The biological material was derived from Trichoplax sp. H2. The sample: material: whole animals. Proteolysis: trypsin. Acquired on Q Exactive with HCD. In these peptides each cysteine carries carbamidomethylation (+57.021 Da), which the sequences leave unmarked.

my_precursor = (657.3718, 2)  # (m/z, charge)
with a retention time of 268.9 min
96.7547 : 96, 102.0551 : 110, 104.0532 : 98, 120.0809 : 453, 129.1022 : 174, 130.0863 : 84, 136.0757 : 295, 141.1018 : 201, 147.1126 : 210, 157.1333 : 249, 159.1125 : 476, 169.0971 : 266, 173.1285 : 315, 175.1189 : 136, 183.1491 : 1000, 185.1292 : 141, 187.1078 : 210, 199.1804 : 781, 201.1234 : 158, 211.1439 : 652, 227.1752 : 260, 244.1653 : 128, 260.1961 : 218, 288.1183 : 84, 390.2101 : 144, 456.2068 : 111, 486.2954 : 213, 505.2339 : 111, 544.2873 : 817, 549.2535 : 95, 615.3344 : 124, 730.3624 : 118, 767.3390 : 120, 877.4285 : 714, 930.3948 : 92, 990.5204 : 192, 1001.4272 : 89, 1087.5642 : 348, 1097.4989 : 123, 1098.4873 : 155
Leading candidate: IIPLFDEPELK 99%
PTMs: none; Matched intensity: 62%; Bond coverage: 8 of 10; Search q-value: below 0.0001; Protein: Aminopeptidase (TRIADDRAFT_20166, B3RHX4); Residues: 171-181; Order not shown by the fragments: P8-E9
Fragment matches: y1 (147.1126); y2 (260.1961); y4 (486.2954); y5 (615.3344); y6 (730.3624); y7 (877.4285); y8 (990.5204); y9 (1087.5642); y9(2+) (544.2873); b2 (227.1752); y1-H2O (129.1022); y1-NH3 (130.0863); a2 (199.1804); internal-IP-CO (183.1491); internal-IP (211.1439); E immonium (102.0551); F immonium (120.0809)